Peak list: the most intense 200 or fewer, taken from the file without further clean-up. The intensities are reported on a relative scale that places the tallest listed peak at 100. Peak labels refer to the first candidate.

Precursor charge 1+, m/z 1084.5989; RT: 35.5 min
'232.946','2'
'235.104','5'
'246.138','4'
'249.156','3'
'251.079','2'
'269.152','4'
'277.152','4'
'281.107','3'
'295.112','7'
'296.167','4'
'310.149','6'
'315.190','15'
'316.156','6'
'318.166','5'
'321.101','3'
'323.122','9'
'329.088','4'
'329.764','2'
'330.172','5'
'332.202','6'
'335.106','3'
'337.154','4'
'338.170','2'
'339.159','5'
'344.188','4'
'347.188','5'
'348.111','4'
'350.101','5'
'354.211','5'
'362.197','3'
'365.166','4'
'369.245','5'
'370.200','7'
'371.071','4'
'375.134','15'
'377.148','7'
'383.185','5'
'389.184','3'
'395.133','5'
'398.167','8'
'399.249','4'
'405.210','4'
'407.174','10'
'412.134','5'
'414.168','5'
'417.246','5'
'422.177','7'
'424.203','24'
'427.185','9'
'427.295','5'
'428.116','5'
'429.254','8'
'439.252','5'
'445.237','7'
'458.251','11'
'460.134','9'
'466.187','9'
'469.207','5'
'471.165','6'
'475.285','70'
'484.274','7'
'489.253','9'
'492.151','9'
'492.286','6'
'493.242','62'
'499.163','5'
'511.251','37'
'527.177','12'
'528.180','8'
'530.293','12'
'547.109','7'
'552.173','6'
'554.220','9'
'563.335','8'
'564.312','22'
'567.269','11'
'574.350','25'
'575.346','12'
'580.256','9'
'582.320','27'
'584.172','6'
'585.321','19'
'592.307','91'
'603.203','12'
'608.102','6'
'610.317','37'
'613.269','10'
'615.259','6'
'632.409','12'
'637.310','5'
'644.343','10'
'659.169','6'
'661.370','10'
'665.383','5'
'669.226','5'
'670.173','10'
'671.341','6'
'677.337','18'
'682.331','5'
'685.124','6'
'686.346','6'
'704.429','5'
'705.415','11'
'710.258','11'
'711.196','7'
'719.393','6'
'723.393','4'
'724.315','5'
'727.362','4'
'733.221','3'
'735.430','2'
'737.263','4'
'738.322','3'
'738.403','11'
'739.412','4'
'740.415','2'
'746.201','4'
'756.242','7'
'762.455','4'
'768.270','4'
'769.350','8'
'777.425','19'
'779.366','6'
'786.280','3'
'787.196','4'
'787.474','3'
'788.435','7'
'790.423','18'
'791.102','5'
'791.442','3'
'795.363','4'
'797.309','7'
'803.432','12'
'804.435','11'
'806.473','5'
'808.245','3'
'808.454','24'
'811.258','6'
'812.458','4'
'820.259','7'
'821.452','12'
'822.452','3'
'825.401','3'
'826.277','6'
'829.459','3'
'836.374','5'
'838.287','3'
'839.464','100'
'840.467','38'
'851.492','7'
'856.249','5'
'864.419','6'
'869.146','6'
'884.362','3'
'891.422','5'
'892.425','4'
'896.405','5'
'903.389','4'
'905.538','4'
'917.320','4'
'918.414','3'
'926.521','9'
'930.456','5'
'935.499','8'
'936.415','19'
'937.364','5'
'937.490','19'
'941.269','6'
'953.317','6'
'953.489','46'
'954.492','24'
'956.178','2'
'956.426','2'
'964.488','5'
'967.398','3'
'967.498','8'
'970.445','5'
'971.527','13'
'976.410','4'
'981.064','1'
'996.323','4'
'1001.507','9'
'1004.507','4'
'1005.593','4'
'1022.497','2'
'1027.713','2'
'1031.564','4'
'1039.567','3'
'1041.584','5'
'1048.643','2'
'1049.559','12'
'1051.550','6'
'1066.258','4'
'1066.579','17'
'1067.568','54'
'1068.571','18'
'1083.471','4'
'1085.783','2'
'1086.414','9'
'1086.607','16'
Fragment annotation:
y2 +NI	246.14
y3 +T	347.19
y4 +K	475.29
y5 +V	574.35
y6 +S	661.37
y7 +F	808.45
y8 +Y	971.53
b2 +LY	277.15
b3 +F	424.20
b4 +S	511.25
b5 +V	610.32
b6 +K	738.40
b7 +T	839.46
b8 +N	953.49
y4-NH3	458.25
y6-NH3	644.34
y7-H2O	790.42
y7-NH3	791.44
b4-H2O	493.24
b5-H2O	592.31
b7-H2O	821.45
b8-H2O	935.50
a2	249.16
a5	582.32
parent-H2O	1066.58
parent-NH3	1067.57
internal FS	235.10
internal KTN	344.19
internal YFS	398.17
y5 iso1	575.35
b6 iso1	739.41
b6 iso2	740.42
b7-H2O iso1	822.45
b7 iso1	840.47
b8 iso1	954.49
parent-NH3 iso1	1068.57
Call: LYFSVKTNI (prob. 99%)
Theoretical neutral mass: 1083.5964 Da; Backbone bonds with an ion: 8 of 8; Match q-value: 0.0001; Neutral mass: 1083.592 Da; Order not fixed by the main ion series: none

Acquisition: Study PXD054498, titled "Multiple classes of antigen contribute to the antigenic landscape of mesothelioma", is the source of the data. Organism(s): Homo sapiens. Experimental condition: material: pleural effusion cells; clinical group: epithelioid malignant pleural mesothelioma; extract: HLA class I peptides (W6/32 immunoprecipitation). Proteolytic digestion was not part of the sample preparation. For these measurements the instrument was Bruker Daltonics timsTOF series.